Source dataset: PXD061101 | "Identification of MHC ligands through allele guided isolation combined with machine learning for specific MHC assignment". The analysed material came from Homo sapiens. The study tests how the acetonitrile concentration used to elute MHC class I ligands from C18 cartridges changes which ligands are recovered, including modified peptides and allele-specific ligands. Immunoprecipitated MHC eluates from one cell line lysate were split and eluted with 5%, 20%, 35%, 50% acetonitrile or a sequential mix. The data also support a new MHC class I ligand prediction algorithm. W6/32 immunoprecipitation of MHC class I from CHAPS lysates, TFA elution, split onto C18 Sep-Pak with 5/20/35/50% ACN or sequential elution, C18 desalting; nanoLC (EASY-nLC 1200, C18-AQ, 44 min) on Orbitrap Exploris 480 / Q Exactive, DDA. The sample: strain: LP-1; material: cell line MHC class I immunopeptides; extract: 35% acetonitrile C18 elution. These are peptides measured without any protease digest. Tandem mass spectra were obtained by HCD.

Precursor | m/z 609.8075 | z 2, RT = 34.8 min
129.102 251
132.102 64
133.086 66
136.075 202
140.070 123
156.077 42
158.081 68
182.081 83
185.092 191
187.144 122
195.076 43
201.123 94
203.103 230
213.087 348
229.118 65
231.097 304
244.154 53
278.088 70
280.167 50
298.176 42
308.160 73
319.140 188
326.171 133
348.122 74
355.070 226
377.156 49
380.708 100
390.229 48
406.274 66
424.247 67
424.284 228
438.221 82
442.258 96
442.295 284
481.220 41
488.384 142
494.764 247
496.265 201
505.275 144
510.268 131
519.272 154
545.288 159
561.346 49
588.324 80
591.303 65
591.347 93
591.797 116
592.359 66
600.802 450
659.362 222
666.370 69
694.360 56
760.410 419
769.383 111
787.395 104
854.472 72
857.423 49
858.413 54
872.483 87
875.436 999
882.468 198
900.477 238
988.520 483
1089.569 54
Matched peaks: y1 +Y 182.081; y2 +H 319.140; y4 +RL 588.324; y5 +A 659.362; y6 +T 760.410; y6^2 380.708; y7 +D 875.436; y7^2 438.221; y8 +I 988.520; y8^2 494.764; y9 +T 1089.569; y9^2 545.288; b2 +ET 231.097; b7 787.395; b8 +L 900.477; b9^2 +H 519.272; y7-18 857.423; y7-17 858.413; b2-18 213.087; b3-18 326.171; b7-18 769.383; b8-18 882.468; b9-18^2 510.268; a2 203.103; a8 872.483; p-18^2 600.802; internal-ID-28 201.123; internal-ID 229.118; imm. Y 136.075
Leading candidate: ETIDTARLHY
Match confidence: 99%
Modifications: none; Calculated monoisotopic mass: 1217.6041 Da; Mass error: -3.0 ppm; Matched intensity: 63%; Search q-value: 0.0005; Protein's organism: Homo sapiens; Observed mass: 1217.600 Da